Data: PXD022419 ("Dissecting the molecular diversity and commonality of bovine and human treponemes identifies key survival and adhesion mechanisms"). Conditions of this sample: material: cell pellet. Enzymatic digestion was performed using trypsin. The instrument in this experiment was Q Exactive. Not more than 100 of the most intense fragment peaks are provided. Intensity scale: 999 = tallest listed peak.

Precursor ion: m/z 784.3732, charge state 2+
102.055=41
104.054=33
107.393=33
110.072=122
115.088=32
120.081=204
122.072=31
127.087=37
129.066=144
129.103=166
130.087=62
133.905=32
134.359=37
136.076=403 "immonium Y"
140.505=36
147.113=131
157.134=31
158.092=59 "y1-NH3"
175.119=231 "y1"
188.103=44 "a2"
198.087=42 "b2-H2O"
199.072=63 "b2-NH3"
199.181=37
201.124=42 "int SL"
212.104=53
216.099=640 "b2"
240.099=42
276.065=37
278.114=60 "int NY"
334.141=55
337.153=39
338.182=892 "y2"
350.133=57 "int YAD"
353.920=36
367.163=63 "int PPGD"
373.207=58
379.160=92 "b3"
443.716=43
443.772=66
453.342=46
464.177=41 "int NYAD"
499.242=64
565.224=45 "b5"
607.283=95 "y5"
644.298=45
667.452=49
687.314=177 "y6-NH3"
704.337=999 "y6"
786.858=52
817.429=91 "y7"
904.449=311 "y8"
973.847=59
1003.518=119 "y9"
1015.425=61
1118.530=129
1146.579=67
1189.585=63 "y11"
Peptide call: TNYADVSLPPGDYR [high, 99%]
Modified residues: none
Error: +0.3 ppm
Matched intensity: 68%
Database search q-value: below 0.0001
Protein match: IPT/TIG domain-containing protein (HMPREF9195_01862, A0AA87TFZ8)
Protein positions: 91-104
Precursor neutral mass: 1566.732 Da
Residues the ladder does not order: T1-N2, A4-D5, P10-D12